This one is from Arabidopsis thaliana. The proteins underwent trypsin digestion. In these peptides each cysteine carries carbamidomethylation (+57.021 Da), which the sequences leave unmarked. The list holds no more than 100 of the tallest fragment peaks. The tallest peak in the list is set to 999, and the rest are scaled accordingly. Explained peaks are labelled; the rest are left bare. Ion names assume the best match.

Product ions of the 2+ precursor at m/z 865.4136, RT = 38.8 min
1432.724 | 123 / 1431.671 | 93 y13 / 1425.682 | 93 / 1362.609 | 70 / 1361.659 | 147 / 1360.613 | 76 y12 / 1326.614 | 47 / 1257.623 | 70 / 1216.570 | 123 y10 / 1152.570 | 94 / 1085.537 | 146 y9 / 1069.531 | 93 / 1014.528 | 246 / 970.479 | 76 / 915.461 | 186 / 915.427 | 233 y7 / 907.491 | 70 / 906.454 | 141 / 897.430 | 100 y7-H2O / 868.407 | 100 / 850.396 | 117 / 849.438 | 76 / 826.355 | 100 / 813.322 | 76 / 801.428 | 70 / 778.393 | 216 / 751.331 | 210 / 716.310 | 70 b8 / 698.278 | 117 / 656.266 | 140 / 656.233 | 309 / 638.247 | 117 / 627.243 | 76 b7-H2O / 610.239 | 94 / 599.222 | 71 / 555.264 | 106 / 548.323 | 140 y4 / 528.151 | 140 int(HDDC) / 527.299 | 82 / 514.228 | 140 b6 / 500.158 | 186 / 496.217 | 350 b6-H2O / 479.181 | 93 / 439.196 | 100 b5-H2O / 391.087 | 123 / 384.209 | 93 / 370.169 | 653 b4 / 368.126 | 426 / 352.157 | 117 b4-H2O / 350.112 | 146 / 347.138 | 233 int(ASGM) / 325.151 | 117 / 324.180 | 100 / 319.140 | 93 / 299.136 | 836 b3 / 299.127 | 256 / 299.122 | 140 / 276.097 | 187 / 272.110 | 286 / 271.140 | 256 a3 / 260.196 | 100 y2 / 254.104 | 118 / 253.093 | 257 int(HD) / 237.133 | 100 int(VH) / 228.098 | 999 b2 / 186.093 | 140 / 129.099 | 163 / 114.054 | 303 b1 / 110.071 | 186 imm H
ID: [Acetyl]-ANAASGMAVHDDCKLK - confident, 99%
Modifications: acetylation on the N-terminus
Elemental formula: C70H116N22O25S2
Theoretical neutral mass: 1728.7923 Da
Intensity explained: 49%
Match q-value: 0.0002
Neutral mass: 1728.813 Da
Order not shown by the fragments: S5-G6, H10-D12, C13-K14, L15-K16